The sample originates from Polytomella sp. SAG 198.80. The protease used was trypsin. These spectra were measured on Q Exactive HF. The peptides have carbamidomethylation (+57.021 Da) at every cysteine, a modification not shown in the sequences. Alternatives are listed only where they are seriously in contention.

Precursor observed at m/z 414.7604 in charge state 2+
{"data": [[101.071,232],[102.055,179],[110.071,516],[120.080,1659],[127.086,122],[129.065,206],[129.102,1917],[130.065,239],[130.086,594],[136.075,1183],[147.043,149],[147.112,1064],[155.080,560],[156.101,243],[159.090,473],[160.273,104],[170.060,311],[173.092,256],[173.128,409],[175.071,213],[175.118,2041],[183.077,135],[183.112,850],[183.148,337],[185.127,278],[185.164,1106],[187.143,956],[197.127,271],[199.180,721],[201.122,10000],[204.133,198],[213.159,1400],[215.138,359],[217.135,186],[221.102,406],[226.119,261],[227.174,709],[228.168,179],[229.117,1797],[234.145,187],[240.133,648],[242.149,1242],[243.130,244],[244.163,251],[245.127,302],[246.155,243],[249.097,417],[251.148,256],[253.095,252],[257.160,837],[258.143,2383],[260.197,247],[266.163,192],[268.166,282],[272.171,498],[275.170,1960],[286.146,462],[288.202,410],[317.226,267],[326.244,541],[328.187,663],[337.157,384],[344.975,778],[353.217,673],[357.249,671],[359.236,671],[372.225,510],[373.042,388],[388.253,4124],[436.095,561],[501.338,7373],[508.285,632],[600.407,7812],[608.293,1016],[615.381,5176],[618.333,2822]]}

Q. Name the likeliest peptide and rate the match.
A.
1) DLVLLQK (prob. 0.99)

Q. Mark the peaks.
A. 101.071 is Imm-Q; 129.102 is y1-H2O; 130.086 is y1-NH3; 147.112 is y1; 185.164 is internal LV-CO; 199.180 is internal LL-CO; 201.122 is a2; 213.159 is internal LV; 227.174 is internal LL; 229.117 is b2; 242.149 is internal LQ; 257.160 is y2-H2O; 258.143 is y2-NH3; 275.170 is y2; 326.244 is internal LVL; 328.187 is b3; 357.249 is y6^2; 388.253 is y3; 501.338 is y4; 600.407 is y5

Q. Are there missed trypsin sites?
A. The peptide contains none.

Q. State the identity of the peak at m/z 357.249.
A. m/z 357.249 represents y6^2, namely the last 6 residues (LVLLQK), charge 2+.

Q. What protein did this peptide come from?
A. Uncharacterized protein (PPAR00522_LOCUS1429, A0A7S0UPW5, Polytomella parva), residues 116 to 122.